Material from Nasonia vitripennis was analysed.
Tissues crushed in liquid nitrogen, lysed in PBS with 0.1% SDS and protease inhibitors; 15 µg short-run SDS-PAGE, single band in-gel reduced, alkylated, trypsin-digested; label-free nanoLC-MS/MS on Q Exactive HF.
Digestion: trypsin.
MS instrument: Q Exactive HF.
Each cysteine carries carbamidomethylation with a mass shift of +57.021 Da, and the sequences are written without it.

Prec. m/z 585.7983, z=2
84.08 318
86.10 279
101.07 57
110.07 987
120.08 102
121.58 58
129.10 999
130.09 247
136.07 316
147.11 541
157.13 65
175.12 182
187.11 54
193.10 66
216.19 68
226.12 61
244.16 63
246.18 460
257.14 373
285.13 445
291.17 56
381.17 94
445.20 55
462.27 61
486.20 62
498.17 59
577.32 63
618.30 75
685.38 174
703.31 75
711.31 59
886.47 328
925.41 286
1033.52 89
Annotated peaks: 147.11 (y1 +K) | 246.18 (y2 +V) | 685.38 (y6) | 886.47 (y8 +NS) | 1033.52 (y9 +F) | 285.13 (b2 +HF) | 486.20 (b4 +NS) | 711.31 (b6 +PQ) | 925.41 (b8 +VD) | 129.10 (y1-H2O) | 130.09 (y1-NH3) | 381.17 (b3-H2O) | 257.14 (a2) | 226.12 (PQ internal) | 84.08 (Imm-K-NH3) | 101.07 (Imm-Q) | 110.07 (Imm-H) | 120.08 (Imm-F)
Possible identities:
- HFNSPQVDVK (near certain)
Elemental formula: C52H79N15O16
Monoisotopic mass: 1169.5829 Da
Share of listed intensity explained: 78%
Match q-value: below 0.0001
Protein: N-acetyltransferase domain-containing protein (100122316, A0A7M7G6A8)
Species: Nasonia vitripennis
Residues the ladder does not order: N3-S4, P5-Q6, V7-D8